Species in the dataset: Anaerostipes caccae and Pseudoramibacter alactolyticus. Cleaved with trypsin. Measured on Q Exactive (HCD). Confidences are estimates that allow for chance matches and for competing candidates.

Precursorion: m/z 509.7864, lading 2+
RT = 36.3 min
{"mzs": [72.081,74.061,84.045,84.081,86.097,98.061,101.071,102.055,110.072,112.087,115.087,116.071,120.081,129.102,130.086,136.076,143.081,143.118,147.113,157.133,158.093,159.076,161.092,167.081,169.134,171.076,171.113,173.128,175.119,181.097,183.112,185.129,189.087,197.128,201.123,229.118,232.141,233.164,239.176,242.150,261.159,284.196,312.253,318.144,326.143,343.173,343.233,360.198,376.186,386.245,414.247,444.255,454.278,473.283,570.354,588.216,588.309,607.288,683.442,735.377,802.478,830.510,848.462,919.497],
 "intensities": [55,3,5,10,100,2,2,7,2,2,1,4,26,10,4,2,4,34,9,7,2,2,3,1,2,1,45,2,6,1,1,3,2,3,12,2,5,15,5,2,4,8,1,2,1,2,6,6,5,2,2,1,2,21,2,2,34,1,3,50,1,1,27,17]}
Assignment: VALFDLQGR
Estimated probability: 99%
Molecular formula: C46H75N13O13 | Theoretical neutral mass: 1017.5607 Da | Mass error: -2.4 ppm | Bonds covered: 8 of 8 | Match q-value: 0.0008 | Protein match: Putative ribulokinase (HMP0721_1691, E6MHY6) | Taxon: Pseudoramibacter alactolyticus | Stretches of unproven order: none
Ion assignments: 86.097 = imm L/I | 72.081 = imm V | 735.377 = y6 | 171.113 = b2 | 588.309 = y5 | 143.118 = a2 | 848.462 = y7 | 120.081 = imm F | 473.283 = y4 | 919.497 = y8 | 233.164 = int. LF-CO | 201.123 = int. DL-CO | 284.196 = b3 | 157.133 = int. AL-CO | 360.198 = y3 | 175.119 = y1 | 232.141 = y2 | 84.045 = imm Q-NH3 | 376.186 = int. LFD | 261.159 = int. LF | 185.129 = int. AL | 101.071 = imm Q | 343.173 = y3-NH3 | 229.118 = int. DL | 158.093 = y1-NH3 | 242.150 = int. LQ | 112.087 = imm R-NH3